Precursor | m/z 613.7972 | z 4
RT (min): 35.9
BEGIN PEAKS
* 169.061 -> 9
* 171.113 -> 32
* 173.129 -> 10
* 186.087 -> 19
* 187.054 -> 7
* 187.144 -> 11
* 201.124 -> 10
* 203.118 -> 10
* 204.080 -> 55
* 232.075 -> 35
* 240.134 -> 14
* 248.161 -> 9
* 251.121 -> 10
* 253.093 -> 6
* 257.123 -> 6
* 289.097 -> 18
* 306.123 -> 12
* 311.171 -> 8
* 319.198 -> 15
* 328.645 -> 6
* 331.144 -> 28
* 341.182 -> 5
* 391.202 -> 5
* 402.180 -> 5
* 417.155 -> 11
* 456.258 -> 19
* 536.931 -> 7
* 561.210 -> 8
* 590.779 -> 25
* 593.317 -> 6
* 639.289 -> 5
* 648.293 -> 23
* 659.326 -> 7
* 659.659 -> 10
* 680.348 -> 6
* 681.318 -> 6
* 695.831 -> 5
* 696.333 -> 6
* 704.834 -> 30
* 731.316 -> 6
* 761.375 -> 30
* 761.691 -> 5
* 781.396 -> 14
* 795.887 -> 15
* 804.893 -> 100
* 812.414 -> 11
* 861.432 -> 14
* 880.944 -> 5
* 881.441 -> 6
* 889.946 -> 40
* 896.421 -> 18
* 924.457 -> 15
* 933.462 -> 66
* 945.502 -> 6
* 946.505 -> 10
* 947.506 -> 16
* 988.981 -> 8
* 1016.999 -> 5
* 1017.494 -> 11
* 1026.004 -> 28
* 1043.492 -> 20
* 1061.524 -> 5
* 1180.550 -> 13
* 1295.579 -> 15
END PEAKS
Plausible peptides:
1. AVC[+57.0215]AGQSGISLIDHFDTSHHATK 99%
Chemical formula: C104H162N32O35S; Precursor error: -0.2 ppm; Observed mass: 2451.160 Da; Order not fixed by the main ion series: A1-V2, G5-Q6, T22-K23
Fragment matches:
248.161,y2
319.198,y3
456.258,y4
593.317,y5
680.348,y6
781.396,y7
391.202,y7²⁺
896.421,y8
1043.492,y9
1180.550,y10
590.779,y10²⁺
1295.579,y11
648.293,y11²⁺
704.834,y12²⁺
761.375,y13²⁺
804.893,y14²⁺
536.931,y14³⁺
861.432,y15²⁺
889.946,y16²⁺
933.462,y17²⁺
1026.004,y19²⁺
1061.524,y20²⁺
171.113,b2
331.144,b3
402.180,b4
731.316,b8
639.289,y11-H2O²⁺
695.831,y12-H2O²⁺
795.887,y14-H2O²⁺
880.944,y16-H2O²⁺
924.457,y17-H2O²⁺
988.981,y18-NH3²⁺
1016.999,y19-H2O²⁺
1017.494,y19-NH3²⁺
173.129,internal-IS-CO
186.087,internal-GQ
201.124,internal-IS
204.080,internal-C[+57.0215]A-CO
232.075,internal-C[+57.0215]A
253.093,internal-DH
257.123,internal-AGQ
289.097,internal-C[+57.0215]AG
417.155,internal-C[+57.0215]AGQ
696.333,y12-H2O²⁺ 13C
881.441,y16-H2O²⁺ 13C

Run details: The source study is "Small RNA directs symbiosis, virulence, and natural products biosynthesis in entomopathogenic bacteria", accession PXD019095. The sample comes from Photorhabdus laumondii. Proteins were subjected to digestion with trypsin. Instrument: Q Exactive.